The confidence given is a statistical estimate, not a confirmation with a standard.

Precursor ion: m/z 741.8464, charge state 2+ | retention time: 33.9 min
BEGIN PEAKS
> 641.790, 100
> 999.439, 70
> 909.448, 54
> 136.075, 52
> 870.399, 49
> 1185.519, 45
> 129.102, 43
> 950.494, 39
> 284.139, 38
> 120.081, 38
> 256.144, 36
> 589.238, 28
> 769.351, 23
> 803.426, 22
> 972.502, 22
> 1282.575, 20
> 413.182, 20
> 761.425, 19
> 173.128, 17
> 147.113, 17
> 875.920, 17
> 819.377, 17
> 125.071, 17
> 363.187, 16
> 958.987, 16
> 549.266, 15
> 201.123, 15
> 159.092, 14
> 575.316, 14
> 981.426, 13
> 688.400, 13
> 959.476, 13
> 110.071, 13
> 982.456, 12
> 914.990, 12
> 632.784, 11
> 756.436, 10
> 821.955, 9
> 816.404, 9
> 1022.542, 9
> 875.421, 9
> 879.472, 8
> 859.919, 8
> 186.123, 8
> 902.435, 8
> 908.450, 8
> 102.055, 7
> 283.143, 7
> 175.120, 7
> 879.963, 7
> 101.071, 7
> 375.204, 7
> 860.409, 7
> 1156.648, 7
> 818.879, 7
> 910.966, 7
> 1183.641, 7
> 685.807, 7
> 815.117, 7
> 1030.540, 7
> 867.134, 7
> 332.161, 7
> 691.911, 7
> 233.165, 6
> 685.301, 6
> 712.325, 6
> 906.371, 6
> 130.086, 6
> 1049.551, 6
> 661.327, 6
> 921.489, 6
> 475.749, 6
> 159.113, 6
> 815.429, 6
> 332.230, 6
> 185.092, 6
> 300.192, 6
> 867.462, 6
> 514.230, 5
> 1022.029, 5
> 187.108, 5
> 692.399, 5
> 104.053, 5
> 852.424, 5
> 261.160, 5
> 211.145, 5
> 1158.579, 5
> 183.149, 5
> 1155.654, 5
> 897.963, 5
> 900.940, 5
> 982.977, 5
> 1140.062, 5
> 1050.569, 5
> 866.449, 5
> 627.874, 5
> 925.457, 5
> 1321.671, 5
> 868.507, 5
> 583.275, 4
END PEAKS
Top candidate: LSPWETGYWSEK, secure
Molecular formula: C70H95N15O21
Calculated monoisotopic mass: 1481.6827 Da
Precursor mass error: -3.0 ppm
Matched intensity: 42%
Protein match: oligopeptidase A (Amuc_2167, B2UPU6)
Location: 332-343
Organism: Akkermansia muciniphila
Residues the ladder does not order: S10-E11
Annotation: 641.79 y10++ | 999.44 y8 | 136.08 imm Y | 870.40 y7 | 1185.52 y9 | 129.10 y1-H2O | 769.35 y6 | 1282.58 y10 | 413.18 internal PWE | 173.13 a2 | 147.11 y1 | 363.19 y3 | 549.27 y4 | 201.12 b2 | 159.09 imm W | 981.43 y8-H2O | 632.78 y10-H2O++ | 102.06 imm E | 685.81 y11++ isotope | 685.30 y11++ | 712.33 y5 | 130.09 y1-NH3 | 514.23 internal PWET

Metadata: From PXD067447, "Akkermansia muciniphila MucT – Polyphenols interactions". Source organism: Akkermansia muciniphila ATCC BAA-835. Conditions of this sample: strain: MucT (ATCC BAA-835); material: cells; medium: basal medium; treatment: vehicle control; time: 12 h. Protein cleavage by trypsin. The fragmentation method was HCD, and the measurements were made on Orbitrap Exploris 480.